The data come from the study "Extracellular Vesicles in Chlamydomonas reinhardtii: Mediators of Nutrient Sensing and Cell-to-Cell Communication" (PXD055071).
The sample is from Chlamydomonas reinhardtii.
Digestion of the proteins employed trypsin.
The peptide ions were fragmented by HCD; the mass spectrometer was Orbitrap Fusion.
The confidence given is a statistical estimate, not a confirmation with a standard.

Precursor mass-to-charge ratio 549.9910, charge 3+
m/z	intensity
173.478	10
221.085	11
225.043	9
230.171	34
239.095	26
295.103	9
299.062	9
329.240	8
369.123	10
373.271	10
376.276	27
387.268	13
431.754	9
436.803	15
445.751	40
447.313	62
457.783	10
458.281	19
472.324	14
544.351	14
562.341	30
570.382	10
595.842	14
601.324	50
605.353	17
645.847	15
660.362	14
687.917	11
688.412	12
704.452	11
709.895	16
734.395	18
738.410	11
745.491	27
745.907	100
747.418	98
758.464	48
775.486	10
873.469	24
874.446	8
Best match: [TMT6plex]-VEFERPVDAK[TMT6plex] (fairly high, 90%)
Chemical formula: C69[13C]8H124N16[15N]2O21
Precursor error: +6.9 ppm
Cleavages seen: 8 of 9
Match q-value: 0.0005
Precursor neutral mass: 1646.951 Da
Peak labels:
  447.313 y2
  601.324 b8²⁺
  758.464 y5
  445.751 b5²⁺
  230.171 tag ion
  562.341 y3
  376.276 y1
  873.469 b5-NH3
  458.281 b2
  734.395 b4
  605.353 b3
  595.842 y8²⁺
  660.362 y9²⁺
  457.783 y6²⁺
  329.240 b1